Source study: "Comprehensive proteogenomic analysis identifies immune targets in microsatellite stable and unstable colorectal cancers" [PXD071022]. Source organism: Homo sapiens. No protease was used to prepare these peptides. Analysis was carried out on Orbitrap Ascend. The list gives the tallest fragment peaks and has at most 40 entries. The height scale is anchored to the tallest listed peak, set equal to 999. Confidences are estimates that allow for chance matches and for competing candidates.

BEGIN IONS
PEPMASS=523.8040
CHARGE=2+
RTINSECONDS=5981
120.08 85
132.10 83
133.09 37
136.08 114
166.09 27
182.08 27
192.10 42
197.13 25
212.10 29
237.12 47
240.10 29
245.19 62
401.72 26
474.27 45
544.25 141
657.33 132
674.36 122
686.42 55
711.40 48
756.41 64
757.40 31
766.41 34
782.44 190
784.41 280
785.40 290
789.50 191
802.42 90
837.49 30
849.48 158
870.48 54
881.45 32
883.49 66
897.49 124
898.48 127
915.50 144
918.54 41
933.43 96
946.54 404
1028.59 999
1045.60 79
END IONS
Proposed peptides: {"QEFRIQLL": "very strong, 99%"}
Chemical formula: C48H79N13O13
Mass error: +1.4 ppm
Explained intensity: 42%
Backbone bonds with an ion: 5 of 7
From protein: Eukaryotic translation initiation factor 3 subunit L (EIF3L, Q9Y262)
Protein positions: 484-491
Organism: Homo sapiens
Order taken from the database: F3-I5
Labelled peaks:
* 120.08 = imm. F
* 132.10 = y1
* 240.10 = b2-H2O
* 245.19 = y2
* 401.72 = b6++
* 544.25 = b4-NH3
* 657.33 = b5-NH3
* 674.36 = b5
* 784.41 = b6-H2O
* 785.40 = b6-NH3
* 789.50 = y6
* 802.42 = b6
* 897.49 = b7-H2O
* 898.48 = b7-NH3
* 915.50 = b7
* 918.54 = y7